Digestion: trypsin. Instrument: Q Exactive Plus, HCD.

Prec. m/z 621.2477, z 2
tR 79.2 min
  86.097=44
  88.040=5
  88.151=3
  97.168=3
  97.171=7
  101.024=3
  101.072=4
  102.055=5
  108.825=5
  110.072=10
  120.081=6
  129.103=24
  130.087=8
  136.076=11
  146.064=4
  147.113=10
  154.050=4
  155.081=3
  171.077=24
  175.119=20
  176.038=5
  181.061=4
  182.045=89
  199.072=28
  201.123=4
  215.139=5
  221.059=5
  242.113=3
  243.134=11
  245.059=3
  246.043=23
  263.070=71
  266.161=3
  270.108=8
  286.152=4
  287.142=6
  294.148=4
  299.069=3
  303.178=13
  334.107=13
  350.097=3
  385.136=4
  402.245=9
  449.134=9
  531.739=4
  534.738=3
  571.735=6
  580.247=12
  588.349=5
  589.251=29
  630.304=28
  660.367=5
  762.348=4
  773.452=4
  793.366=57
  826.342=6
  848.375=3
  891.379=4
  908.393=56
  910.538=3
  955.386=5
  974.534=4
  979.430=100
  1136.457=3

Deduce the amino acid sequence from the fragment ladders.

The uncharged mass of the precursor at m/z 621.2477 (2+) is 1240.481 Da.

y ions in order from the C-terminus, measured from water plus a proton (19.018):
y1 175.119: +156.101 = R
y2 303.178: +128.059 = Q
y3 402.245: +99.067 = V
y4 630.304: +228.059 = C(+125.05)
y5 793.366: +163.062 = Y
y6 908.393: +115.027 = D
y7 979.430: +71.037 = A
Last y ion to MH+: 262.06 = possibly D + M(+15.99) (order not shown)

With a proton (1.007) as the starting point, the b ladder from the N-terminus reads:
b2 263.070: +262.063 = possibly D + M(+15.99), or M + M (order not shown)
b3 334.107: +71.037 = A
b4 449.134: +115.027 = D

Putting the steps together: [262.063]ADYC[+125.0477]VQR. This is not a full sequence.

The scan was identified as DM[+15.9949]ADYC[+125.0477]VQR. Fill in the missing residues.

262.063: DM[+15.9949], 262.062 by calculation
The peptide's calculated mass is 1240.485 Da.

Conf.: high, 99%
Peak annotations:
mz,ion
88.040,a1
101.072,imm(Q)
136.076,imm(Y)
175.119,y1
199.072,b2-CH4SO
245.059,b2-H2O
263.070,b2
270.108,b3-CH4SO
286.152,y2-NH3
303.178,y2
334.107,b3
385.136,b4-CH4SO
402.245,y3
449.134,b4
589.251,precursor-CH4SO++
630.304,y4
793.366,y5
908.393,y6
979.430,y7